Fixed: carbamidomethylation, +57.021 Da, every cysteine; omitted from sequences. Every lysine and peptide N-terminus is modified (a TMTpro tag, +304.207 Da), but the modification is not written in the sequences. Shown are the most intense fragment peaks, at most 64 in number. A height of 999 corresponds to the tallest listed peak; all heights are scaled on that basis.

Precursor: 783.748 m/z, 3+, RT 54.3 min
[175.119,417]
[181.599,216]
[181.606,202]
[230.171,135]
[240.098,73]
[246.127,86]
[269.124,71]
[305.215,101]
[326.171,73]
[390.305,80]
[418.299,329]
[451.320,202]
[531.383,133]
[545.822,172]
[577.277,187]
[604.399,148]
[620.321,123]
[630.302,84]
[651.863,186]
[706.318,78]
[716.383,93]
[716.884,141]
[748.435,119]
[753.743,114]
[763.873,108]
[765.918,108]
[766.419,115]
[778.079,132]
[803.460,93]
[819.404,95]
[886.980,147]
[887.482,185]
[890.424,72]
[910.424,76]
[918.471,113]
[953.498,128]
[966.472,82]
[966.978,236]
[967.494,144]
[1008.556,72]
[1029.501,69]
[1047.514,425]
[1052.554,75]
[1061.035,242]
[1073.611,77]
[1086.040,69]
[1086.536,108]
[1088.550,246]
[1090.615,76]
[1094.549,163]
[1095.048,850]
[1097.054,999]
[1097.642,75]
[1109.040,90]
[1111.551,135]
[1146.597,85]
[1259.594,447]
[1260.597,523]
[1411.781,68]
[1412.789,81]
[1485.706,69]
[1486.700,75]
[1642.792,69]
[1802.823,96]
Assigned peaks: 175.12 -> y1, 577.28 -> y4, 706.32 -> y5, 819.40 -> y6, 918.47 -> y7, 1047.51 -> y8, 1259.59 -> y10, 630.30 -> y10++, 966.47 -> y16++, 418.30 -> b1, 531.38 -> b2, 748.44 -> b4, 545.82 -> b7++, 651.86 -> b9++, 716.38 -> b10++, 765.92 -> b11++, 886.98 -> b13++, 1029.50 -> y8-H2O, 1485.71 -> y12-NH3, 1073.61 -> b7-NH3, 390.31 -> a1, 305.22 -> tag ion, 716.88 -> b10++ M+1, 766.42 -> b11++ M+1, 887.48 -> b13++ M+1, 1260.60 -> y10 M+1, 1486.70 -> y12-NH3 M+1
Putative peptide: LICGVSRPDEVLECIER [near certain, 99%]
Mods: only the fixed ones; Formula: C93[13C]7H170N26[15N]2O32S2; Calculated mass: 2348.2153 Da; Cleavages seen: 10 of 16; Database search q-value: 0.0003; Protein match: Queuine tRNA-ribosyltransferase accessory subunit 2 (Qtrt2, B8ZXI1); Residues: 250-266; Precursor neutral mass: 2348.222 Da; Order not fixed by the main ion series: C3-G4, V5-R7, P8-D9, C14-E16

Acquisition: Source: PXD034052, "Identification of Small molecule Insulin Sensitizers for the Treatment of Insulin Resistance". Taxonomy: Mus musculus. Recorded for this sample: multiplex: pooled TMTpro-16plex channels of mixed experimental conditions. The digestion used trypsin. For these measurements the instrument was Orbitrap Eclipse and fragmentation was done by HCD.